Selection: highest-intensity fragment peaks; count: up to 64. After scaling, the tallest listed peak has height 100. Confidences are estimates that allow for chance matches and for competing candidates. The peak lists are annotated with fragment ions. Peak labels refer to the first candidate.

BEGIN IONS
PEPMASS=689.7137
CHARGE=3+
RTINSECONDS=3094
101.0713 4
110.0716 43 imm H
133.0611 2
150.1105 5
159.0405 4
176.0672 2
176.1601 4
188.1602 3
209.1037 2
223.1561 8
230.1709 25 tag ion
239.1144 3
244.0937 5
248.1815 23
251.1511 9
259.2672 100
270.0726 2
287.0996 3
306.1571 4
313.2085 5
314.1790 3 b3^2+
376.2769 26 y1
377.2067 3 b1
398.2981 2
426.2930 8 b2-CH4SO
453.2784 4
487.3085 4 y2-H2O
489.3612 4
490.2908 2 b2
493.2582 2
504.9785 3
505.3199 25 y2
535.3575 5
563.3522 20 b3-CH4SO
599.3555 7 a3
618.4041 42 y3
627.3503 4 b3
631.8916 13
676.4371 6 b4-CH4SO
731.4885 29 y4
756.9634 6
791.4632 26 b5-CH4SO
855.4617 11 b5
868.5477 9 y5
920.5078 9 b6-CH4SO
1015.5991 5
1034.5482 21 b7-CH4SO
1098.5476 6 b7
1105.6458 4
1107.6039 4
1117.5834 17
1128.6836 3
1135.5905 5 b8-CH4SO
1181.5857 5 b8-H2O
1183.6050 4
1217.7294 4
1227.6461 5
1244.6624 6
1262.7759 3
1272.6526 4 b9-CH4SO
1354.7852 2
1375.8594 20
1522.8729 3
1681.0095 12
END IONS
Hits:
1) [+229.1629]-M[+15.9949]LHLDENTHLIEK[+229.1629] [0.50]
2) [+229.1629]-M[+15.9949]IHLDENTHLIEK[+229.1629] [0.50]
Mass alone cannot separate the I and L versions.
Measured neutral mass: 2066.119 Da

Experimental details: Origin (species): Bacillus subtilis PY79. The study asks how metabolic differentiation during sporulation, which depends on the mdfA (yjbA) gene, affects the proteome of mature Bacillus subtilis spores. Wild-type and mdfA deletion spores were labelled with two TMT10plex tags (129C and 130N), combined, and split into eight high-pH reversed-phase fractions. Sample details: strain: PY79; material: mature spores; extract: high pH reversed-phase peptide fraction; fraction: 4. Digestion enzyme: trypsin. Analysis was carried out on Orbitrap Fusion.